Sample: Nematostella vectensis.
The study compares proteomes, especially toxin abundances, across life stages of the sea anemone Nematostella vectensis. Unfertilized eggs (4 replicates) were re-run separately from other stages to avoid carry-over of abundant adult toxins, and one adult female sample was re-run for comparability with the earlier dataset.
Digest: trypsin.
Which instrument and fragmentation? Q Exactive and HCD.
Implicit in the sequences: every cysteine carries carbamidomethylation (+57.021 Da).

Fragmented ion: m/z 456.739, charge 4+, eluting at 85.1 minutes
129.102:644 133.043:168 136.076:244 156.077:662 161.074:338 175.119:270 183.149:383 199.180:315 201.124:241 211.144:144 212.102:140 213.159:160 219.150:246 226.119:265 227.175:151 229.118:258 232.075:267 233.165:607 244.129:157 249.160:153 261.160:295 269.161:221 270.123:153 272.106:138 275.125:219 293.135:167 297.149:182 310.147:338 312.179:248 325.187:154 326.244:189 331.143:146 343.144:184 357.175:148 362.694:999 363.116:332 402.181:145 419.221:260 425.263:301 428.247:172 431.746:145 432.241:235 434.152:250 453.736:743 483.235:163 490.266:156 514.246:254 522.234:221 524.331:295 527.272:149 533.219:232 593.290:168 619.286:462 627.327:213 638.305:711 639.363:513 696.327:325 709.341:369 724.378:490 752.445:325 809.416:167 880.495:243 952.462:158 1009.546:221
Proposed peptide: MACAVLLLDKAPTFHH (confidence 99%)
Modified residues: only the fixed ones
Formula: C82H130N22O21S2
Matched intensity: 20%
Cleavages seen: 9 of 15
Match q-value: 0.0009
Measured neutral mass: 1822.927 Da
Annotated peaks:
129.102 644 unassigned
133.043 168 imm C(cam)
136.076 244 unassigned
156.077 662 y1
161.074 338 unassigned
175.119 270 unassigned
183.149 383 unassigned
199.180 315 unassigned
201.124 241 unassigned
211.144 144 unassigned
212.102 140 unassigned
213.159 160 unassigned
219.150 246 unassigned
226.119 265 unassigned
227.175 151 unassigned
229.118 258 unassigned
232.075 267 unassigned
233.165 607 unassigned
244.129 157 unassigned
249.160 153 unassigned
261.160 295 unassigned
269.161 221 unassigned
270.123 153 unassigned
272.106 138 unassigned
275.125 219 y2-H2O
293.135 167 y2
297.149 182 unassigned
310.147 338 unassigned
312.179 248 unassigned
325.187 154 unassigned
326.244 189 unassigned
331.143 146 unassigned
343.144 184 unassigned
357.175 148 unassigned
362.694 999 unassigned
363.116 332 b3
402.181 145 unassigned
419.221 260 y7++
425.263 301 unassigned
428.247 172 unassigned
431.746 145 unassigned
432.241 235 unassigned
434.152 250 b4
453.736 743 unassigned
483.235 163 unassigned
490.266 156 unassigned
514.246 254 unassigned
522.234 221 unassigned
524.331 295 unassigned
527.272 149 unassigned
533.219 232 b5
593.290 168 unassigned
619.286 462 unassigned
627.327 213 unassigned
638.305 711 y5
639.363 513 unassigned
696.327 325 unassigned
709.341 369 y6
724.378 490 unassigned
752.445 325 unassigned
809.416 167 unassigned
880.495 243 unassigned
952.462 158 y8
1009.546 221 unassigned